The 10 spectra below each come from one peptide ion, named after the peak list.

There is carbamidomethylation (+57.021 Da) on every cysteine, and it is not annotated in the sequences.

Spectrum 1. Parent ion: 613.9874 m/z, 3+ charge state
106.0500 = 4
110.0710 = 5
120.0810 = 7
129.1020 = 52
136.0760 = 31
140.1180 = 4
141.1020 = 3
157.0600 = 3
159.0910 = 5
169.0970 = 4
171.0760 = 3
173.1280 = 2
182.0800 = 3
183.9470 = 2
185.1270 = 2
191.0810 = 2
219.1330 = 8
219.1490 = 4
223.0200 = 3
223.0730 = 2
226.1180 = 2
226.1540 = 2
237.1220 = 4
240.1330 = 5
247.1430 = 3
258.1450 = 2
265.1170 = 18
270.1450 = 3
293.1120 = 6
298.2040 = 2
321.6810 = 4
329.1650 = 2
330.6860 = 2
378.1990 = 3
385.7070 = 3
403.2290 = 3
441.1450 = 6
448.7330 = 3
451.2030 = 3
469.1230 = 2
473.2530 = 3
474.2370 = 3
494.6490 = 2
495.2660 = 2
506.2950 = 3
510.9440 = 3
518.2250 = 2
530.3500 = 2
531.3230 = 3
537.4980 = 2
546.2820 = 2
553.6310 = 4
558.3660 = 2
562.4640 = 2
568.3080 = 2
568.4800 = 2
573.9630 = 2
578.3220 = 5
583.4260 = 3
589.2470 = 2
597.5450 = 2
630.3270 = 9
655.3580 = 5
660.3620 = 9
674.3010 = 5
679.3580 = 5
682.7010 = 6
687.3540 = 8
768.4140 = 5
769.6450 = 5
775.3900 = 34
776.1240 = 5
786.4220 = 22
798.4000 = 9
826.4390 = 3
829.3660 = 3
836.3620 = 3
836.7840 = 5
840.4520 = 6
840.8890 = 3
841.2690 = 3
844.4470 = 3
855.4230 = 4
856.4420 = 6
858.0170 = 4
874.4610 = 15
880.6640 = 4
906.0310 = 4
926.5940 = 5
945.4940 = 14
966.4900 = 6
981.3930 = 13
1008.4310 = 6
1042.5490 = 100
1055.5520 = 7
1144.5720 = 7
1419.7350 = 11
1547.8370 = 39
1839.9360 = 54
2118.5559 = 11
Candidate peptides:
1. YEKTYLPAVDEKLRD - 0.99
Annotation: immonium Y 136.0760 | int PA-CO 141.1020 | int PA 169.0970 | int EK-H2O 240.1330 | int EK 258.1450 | a2 265.1170 | b2 293.1120 | y5-H2O 2+ 321.6810 | y5 2+ 330.6860 | int TYL 378.1990 | y3 403.2290 | y8 2+ 473.2530 | int KTYL 506.2950 | y4 531.3230 | y10 2+ 578.3220 | y5 660.3620 | y6 775.3900 | b6 798.4000 | y7-H2O 856.4420 | y7 874.4610 | y8 945.4940 | b8 966.4900 | y9 1042.5490 | y12 1419.7350 | y13 1547.8370 | prec 1839.9360

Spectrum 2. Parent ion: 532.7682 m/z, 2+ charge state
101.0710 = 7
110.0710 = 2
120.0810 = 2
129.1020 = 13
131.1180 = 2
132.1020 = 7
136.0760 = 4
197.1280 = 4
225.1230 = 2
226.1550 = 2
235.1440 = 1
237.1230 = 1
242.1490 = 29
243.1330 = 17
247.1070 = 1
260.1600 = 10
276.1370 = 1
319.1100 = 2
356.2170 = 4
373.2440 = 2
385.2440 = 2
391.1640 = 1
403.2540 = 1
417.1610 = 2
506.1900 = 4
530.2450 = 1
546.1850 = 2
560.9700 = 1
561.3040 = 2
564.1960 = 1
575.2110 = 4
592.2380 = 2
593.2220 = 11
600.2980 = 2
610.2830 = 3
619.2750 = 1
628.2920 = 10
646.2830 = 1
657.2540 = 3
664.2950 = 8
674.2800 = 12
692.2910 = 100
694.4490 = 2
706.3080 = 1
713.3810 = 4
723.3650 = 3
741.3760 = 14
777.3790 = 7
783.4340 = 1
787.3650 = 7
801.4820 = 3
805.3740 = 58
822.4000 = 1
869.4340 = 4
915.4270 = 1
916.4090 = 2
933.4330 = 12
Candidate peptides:
1. KM(+15.99)DDSVLQL - 0.99
Annotation: immonium Q 101.0710 | y1 132.1020 | y2-H2O 242.1490 | y2-NH3 243.1330 | y2 260.1600 | b2 276.1370 | y3-NH3 356.2170 | y3 373.2440 | b3 391.1640 | int DDSV 417.1610 | b4 506.1900 | b5-H2O 575.2110 | b5 593.2220 | b6-CH4SO 628.2920 | a6 664.2950 | b6-H2O 674.2800 | b6 692.2910 | b7-CH4SO 741.3760 | a7 777.3790 | b7-H2O 787.3650 | b7 805.3740 | b8-CH4SO 869.4340 | b8-H2O 915.4270 | b8-NH3 916.4090 | b8 933.4330

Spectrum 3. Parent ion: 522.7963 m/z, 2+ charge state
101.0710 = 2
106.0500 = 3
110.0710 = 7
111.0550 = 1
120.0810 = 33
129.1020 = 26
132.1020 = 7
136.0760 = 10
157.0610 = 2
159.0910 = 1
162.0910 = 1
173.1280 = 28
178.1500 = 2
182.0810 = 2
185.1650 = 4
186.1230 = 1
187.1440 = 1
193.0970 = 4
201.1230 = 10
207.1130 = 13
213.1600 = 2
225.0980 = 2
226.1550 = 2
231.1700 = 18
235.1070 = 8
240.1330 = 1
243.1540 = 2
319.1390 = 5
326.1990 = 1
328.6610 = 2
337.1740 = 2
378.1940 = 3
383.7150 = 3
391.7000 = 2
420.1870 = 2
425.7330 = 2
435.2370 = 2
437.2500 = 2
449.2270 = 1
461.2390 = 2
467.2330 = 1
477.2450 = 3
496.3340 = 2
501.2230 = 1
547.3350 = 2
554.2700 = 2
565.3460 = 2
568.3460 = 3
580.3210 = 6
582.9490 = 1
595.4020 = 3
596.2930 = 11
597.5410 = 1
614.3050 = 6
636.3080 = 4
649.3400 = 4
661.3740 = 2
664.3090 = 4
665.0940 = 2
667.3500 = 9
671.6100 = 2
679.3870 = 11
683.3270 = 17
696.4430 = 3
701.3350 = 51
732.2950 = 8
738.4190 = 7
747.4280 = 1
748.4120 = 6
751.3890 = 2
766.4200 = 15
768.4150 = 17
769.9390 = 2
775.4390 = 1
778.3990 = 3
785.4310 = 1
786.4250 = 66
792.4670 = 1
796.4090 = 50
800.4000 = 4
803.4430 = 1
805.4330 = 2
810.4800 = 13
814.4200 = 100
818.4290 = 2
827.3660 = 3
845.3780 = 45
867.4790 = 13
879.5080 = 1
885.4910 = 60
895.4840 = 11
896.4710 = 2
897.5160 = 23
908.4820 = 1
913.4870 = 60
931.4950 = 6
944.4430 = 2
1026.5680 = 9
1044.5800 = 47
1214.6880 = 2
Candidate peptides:
1. FSNKHSLVL - 0.99
Annotation: immonium H 110.0710 | immonium F 120.0810 | y1 132.1020 | int SL-CO 173.1280 | int SL 201.1230 | a2 207.1130 | y2-H2O 213.1600 | int HS 225.0980 | y2 231.1700 | b2 235.1070 | int HSLV 437.2500 | int SNKH 467.2330 | b4 477.2450 | y5 568.3460 | b5-H2O 596.2930 | b5 614.3050 | b6-H2O 683.3270 | y6 696.4430 | b6 701.3350 | a7 786.4250 | y7-H2O 792.4670 | b7-H2O 796.4090 | y7 810.4800 | b7 814.4200 | y8-H2O 879.5080 | a8 885.4910 | b8-H2O 895.4840 | b8-NH3 896.4710 | y8 897.5160 | b8 913.4870 | prec 1044.5800

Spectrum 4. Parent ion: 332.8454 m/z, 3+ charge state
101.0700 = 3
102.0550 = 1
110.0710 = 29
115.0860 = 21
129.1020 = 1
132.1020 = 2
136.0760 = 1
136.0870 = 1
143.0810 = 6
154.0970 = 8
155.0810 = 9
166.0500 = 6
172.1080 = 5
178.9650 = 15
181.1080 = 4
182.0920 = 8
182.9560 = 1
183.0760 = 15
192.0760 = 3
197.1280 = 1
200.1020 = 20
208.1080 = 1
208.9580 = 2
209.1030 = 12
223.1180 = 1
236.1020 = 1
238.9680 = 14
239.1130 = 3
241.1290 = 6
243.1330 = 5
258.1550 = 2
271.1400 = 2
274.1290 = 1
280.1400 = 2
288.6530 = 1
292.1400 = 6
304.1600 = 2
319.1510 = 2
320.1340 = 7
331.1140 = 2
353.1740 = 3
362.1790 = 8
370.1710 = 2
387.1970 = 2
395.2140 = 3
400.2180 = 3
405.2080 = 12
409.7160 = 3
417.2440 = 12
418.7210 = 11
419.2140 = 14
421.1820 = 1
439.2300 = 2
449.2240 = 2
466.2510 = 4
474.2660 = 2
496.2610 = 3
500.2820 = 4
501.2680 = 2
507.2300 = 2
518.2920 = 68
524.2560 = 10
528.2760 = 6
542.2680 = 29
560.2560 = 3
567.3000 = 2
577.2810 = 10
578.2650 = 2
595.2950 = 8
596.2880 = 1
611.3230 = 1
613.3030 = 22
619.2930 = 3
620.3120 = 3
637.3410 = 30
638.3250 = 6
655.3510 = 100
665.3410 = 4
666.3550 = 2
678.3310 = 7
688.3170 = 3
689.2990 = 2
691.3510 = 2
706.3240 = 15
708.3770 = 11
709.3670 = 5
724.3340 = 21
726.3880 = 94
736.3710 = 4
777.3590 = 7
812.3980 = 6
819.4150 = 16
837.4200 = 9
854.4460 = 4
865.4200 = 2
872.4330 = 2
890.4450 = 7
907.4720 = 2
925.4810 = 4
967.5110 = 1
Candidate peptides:
1. AAQAHTREL - 0.99
Annotation: immonium Q 101.0700 | immonium E 102.0550 | immonium H 110.0710 | a2 115.0860 | y1 132.1020 | b2 143.0810 | int AQ-CO 172.1080 | int AH-CO 181.1080 | int AQ 200.1020 | int AH 209.1030 | int HT 239.1130 | y2-H2O 243.1330 | int TR 258.1550 | b3 271.1400 | int TRE 387.1970 | int HTR 395.2140 | y3-NH3 400.2180 | y3 417.2440 | y7-H2O 2+ 418.7210 | y7-NH3 2+ 419.2140 | int AHTR 466.2510 | y4-H2O 500.2820 | y4-NH3 501.2680 | y4 518.2920 | int HTRE 524.2560 | y5-H2O 637.3410 | y5-NH3 638.3250 | y5 655.3510 | y6-H2O 708.3770 | y6-NH3 709.3670 | y6 726.3880 | y7-NH3 837.4200 | y7 854.4460 | b8 865.4200 | y8-H2O 907.4720 | y8 925.4810

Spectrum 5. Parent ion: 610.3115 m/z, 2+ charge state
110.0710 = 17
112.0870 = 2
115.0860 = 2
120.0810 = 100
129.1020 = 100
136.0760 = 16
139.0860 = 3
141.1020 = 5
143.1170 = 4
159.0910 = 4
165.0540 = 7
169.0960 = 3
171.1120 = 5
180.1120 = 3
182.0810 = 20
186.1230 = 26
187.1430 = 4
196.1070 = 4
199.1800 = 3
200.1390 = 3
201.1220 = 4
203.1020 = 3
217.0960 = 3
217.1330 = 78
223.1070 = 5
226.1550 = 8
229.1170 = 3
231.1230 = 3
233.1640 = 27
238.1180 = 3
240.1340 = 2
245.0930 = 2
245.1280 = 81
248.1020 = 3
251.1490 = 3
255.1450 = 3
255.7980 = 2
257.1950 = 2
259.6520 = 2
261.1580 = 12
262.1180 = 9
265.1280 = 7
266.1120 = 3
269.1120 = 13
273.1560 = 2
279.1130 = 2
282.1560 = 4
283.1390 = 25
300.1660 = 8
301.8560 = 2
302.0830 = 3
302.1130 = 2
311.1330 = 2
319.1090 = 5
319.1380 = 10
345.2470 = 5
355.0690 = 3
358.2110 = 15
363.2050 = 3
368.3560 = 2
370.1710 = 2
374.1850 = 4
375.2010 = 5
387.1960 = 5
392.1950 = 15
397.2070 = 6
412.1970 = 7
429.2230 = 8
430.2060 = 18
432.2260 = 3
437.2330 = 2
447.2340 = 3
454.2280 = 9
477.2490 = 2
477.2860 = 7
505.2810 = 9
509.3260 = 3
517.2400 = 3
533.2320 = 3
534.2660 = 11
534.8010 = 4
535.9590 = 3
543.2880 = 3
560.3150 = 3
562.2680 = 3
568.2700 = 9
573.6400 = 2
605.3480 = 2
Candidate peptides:
1. FPFIFNGKSY - 0.99
Annotation: immonium F 120.0810 | immonium Y 136.0760 | y1 182.0810 | int GK 186.1230 | a2 217.1330 | int FI-CO 233.1640 | b2 245.1280 | int GKS-H2O 255.1450 | int FI 261.1580 | int FN 262.1180 | y2 269.1120 | int GKS 273.1560 | int NGK 300.1660 | int FNG 319.1380 | int PFI 358.2110 | b3-H2O 374.1850 | int IFN 375.2010 | int NGKS 387.1960 | b3 392.1950 | y3 397.2070 | int IFNG 432.2260 | int FNGK 447.2340 | y4 454.2280 | a4 477.2860 | b4 505.2810 | y5 568.2700

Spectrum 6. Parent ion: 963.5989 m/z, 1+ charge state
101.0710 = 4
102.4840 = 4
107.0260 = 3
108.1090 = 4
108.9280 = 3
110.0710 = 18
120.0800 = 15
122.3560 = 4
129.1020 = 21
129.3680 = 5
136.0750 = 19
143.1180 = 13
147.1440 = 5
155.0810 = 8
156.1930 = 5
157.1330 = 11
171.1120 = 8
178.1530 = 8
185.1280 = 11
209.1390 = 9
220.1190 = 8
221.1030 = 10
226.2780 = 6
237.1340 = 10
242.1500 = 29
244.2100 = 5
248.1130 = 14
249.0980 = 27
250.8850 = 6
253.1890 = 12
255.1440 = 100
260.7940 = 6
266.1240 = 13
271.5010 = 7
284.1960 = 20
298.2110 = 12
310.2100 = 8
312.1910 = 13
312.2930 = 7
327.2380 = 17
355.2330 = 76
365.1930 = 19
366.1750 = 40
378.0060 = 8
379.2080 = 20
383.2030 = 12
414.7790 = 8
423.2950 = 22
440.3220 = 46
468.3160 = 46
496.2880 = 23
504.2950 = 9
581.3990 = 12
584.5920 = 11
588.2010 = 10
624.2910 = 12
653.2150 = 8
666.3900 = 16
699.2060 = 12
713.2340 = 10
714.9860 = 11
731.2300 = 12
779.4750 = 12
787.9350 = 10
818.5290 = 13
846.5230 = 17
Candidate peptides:
1. ALLGILQHV - 0.99
Annotation: immonium Q 101.0710 | immonium H 110.0710 | a2 157.1330 | b2 185.1280 | y2-H2O 237.1340 | y2 255.1440 | int LLG 284.1960 | b3 298.2110 | a4 327.2380 | b4 355.2330 | y3-H2O 365.1930 | int LQH 379.2080 | y3 383.2030 | a5 440.3220 | b5 468.3160 | y4 496.2880 | b6 581.3990 | y6 666.3900 | y7 779.4750 | b8 846.5230

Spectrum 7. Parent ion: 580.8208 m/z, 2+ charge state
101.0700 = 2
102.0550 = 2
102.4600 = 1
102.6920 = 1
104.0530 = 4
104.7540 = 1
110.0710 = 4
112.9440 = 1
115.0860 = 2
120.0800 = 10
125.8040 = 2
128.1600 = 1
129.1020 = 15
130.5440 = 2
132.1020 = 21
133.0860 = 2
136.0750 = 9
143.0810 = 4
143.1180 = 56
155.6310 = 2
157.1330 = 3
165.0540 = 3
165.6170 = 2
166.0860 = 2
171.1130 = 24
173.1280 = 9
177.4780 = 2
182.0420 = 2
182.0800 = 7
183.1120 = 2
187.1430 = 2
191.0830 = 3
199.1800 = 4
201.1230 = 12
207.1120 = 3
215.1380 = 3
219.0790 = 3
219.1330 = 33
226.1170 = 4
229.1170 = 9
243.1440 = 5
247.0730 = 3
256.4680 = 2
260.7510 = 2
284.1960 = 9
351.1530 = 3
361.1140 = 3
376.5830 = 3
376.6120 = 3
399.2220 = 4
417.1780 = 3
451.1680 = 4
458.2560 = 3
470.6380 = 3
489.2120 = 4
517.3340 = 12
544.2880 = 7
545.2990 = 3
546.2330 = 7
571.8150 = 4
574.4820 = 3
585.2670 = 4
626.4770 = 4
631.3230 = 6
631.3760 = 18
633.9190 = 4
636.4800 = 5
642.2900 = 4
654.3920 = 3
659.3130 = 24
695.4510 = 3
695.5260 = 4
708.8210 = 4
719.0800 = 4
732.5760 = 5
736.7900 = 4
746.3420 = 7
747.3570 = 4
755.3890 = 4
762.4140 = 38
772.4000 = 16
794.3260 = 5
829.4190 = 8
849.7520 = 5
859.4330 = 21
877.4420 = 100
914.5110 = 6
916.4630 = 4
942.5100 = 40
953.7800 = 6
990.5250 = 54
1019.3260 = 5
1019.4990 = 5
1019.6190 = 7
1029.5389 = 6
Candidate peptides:
1. GLLDMNKGLSL - 0.99
Annotation: immonium M 104.0530 | y1 132.1020 | a2 143.1180 | b2 171.1130 | y2-H2O 201.1230 | int DM-CO 219.0790 | y2 219.1330 | int LD 229.1170 | int NK 243.1440 | int DM 247.0730 | b3 284.1960 | int DMN 361.1140 | b4 399.2220 | int DMNK 489.2120 | y5 517.3340 | prec-H2O 2+ 571.8150 | y6 631.3760 | y7 762.4140 | b7 772.4000 | b8 829.4190 | y8-H2O 859.4330 | y8 877.4420 | a9 914.5110 | b9 942.5100 | y9 990.5250 | b10 1029.5389

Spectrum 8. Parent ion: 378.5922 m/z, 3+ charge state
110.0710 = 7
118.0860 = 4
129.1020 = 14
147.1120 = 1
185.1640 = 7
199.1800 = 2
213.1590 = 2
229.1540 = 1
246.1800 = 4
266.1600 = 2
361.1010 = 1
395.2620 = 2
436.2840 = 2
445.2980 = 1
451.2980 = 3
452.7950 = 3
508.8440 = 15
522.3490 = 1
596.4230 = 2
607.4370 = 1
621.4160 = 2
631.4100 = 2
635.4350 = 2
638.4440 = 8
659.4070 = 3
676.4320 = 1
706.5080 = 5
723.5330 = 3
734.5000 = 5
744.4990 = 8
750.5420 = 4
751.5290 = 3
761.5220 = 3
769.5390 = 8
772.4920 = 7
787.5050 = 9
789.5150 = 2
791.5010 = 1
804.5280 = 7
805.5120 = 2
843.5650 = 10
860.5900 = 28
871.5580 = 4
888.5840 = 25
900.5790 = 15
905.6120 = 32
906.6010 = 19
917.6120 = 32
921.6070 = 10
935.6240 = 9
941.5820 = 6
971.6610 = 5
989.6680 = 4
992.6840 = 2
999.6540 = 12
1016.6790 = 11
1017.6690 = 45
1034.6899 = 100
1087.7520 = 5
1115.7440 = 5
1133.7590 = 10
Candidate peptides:
1. VLIRRIHKV - 0.99
Annotation: immonium H 110.0710 | y1 118.0860 | a2 185.1640 | b2 213.1590 | y2-NH3 229.1540 | y2 246.1800 | int HK 266.1600 | b7-NH3 2+ 436.2840 | y7-NH3 2+ 452.7950 | b8 2+ 508.8440 | b5-NH3 621.4160 | b5 638.4440 | a6 723.5330 | b6-NH3 734.5000 | b6 751.5290 | y6-NH3 791.5010 | a7 860.5900 | b7-NH3 871.5580 | b7 888.5840 | y7 921.6070 | b8-NH3 999.6540 | b8 1016.6790 | y8-NH3 1017.6690 | y8 1034.6899 | prec 1133.7590

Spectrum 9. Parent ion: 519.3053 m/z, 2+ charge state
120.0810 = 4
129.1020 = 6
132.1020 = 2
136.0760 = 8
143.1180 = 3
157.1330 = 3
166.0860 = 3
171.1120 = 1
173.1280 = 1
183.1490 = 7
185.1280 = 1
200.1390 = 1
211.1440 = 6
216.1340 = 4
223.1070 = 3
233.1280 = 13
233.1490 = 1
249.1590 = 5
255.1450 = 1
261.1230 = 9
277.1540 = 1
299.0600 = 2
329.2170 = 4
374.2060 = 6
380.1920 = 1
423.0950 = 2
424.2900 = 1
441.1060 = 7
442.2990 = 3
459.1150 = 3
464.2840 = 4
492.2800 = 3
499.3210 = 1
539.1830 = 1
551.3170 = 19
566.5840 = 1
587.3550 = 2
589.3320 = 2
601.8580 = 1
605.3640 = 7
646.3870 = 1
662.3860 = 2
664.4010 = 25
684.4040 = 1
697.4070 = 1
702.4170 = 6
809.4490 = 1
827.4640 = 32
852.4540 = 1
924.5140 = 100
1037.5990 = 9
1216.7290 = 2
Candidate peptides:
1. LPYLSKLGF - 0.99
Annotation: immonium F 120.0810 | immonium Y 136.0760 | int LG-CO 143.1180 | y1 166.0860 | int LG 171.1120 | a2 183.1490 | b2 211.1440 | int SK 216.1340 | y2 223.1070 | int PY-CO 233.1280 | int YL-CO 249.1590 | int PY 261.1230 | int YL 277.1540 | int LSK 329.2170 | b3 374.2060 | int LSKL 442.2990 | y4 464.2840 | int YLSK 492.2800 | y5 551.3170 | int PYLSK 589.3320 | y6-H2O 646.3870 | y6 664.4010 | b6-H2O 684.4040 | b6 702.4170 | y7-H2O 809.4490 | y7 827.4640 | y8 924.5140 | prec 1037.5990

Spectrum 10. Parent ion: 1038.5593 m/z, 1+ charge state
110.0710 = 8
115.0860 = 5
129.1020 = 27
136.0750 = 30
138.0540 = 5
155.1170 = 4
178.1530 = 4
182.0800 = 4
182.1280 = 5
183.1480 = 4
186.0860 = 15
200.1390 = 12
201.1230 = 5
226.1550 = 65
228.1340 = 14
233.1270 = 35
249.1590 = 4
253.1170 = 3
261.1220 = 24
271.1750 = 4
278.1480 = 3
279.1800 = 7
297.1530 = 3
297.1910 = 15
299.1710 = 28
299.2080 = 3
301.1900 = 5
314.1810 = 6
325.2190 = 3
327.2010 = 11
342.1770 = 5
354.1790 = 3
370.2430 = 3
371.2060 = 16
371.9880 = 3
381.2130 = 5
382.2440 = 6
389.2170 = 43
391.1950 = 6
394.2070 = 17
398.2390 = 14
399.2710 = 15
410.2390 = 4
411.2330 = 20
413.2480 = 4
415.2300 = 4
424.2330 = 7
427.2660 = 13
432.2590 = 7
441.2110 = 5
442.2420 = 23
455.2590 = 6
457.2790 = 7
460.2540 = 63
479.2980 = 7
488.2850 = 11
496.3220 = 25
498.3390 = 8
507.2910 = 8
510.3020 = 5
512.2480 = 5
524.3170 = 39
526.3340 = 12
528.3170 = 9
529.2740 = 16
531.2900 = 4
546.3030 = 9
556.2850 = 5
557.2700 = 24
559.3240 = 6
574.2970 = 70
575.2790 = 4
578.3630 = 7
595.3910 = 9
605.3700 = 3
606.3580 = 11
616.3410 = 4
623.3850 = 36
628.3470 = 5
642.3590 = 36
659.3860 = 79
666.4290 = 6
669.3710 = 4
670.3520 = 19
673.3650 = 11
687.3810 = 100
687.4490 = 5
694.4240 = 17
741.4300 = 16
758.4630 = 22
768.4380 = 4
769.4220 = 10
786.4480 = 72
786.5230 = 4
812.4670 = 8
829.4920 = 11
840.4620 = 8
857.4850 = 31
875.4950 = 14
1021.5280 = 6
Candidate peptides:
1. YPKANIVAY - 0.99
Annotation: immonium Y 136.0750 | y1 182.0800 | a2 233.1270 | y2 253.1170 | b2 261.1220 | int PKA 297.1910 | int ANI 299.1710 | int KAN 314.1810 | int NIV 327.2010 | b3 389.2170 | int ANIV 398.2390 | int PKAN 411.2330 | int KANI 427.2660 | a4 432.2590 | b4-H2O 442.2420 | b4 460.2540 | int PKANI 524.3170 | a5 546.3030 | b5-H2O 556.2850 | b5-NH3 557.2700 | b5 574.2970 | int PKANIV 623.3850 | a6 659.3860 | b6-H2O 669.3710 | b6-NH3 670.3520 | b6 687.3810 | b7-H2O 768.4380 | b7-NH3 769.4220 | b7 786.4480 | a8 829.4920 | b8-NH3 840.4620 | b8 857.4850 | y8 875.4950 | prec-NH3 1021.5280

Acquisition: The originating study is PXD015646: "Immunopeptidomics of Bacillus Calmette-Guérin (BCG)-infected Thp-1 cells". The study looks for mycobacterial peptides presented by HLA molecules on THP-1 macrophages infected with BCG, to find new tuberculosis vaccine antigens. HLA class I (W6/32) peptides were eluted from infected cells under several conditions (live or heat-killed BCG, with or without IFN-gamma plus anti-IL10, harvested at 1 or 7 days). Each sample was split into two HPLC fraction pools. Peptides analyzed as is, no protease digest. Spectra were acquired on Orbitrap Fusion Lumos.